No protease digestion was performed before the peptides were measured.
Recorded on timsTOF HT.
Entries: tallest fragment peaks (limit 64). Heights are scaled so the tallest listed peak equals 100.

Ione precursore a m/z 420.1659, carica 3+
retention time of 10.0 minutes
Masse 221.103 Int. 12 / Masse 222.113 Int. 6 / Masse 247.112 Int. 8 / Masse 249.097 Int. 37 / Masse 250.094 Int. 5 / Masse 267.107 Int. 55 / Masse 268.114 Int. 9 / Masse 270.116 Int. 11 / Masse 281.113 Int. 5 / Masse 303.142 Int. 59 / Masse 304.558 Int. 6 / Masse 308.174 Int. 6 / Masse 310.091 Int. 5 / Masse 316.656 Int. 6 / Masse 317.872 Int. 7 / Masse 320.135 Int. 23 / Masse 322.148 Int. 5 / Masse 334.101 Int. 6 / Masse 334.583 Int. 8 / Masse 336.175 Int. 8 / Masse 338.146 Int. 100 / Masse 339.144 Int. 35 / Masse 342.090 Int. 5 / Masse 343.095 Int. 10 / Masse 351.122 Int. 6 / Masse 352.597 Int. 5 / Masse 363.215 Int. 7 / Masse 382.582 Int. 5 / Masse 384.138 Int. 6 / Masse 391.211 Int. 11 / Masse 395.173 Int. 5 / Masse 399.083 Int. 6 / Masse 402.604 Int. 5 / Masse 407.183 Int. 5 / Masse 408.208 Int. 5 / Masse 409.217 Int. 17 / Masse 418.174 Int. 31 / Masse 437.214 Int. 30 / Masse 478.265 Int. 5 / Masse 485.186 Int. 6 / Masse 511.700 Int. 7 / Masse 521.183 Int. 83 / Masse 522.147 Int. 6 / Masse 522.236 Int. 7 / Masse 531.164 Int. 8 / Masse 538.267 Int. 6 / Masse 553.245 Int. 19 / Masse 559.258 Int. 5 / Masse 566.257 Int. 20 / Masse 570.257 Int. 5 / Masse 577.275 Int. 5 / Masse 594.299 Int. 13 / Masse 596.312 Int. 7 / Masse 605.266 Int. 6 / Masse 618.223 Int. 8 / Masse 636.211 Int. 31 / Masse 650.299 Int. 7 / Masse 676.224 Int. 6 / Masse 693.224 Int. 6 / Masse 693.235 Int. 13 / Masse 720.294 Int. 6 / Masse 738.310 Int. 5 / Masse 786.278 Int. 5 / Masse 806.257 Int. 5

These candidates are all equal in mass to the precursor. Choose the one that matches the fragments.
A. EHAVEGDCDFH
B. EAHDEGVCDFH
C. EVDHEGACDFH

EHAVEGDCDFH, listed as A. Matched b and y ion counts: 10 for A, 6 for B and 4 for C.

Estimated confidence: almost certain, 99%
Annotation:
249.097 b2-18
267.107 b2
303.142 y2
308.174 int. HAV
320.135 b3-18
338.146 b3
418.174 y3
437.214 b4
521.183 y4
538.267 a5
566.257 b5
605.266 b6-18
636.211 y5
693.235 y6
720.294 b7-18
738.310 b7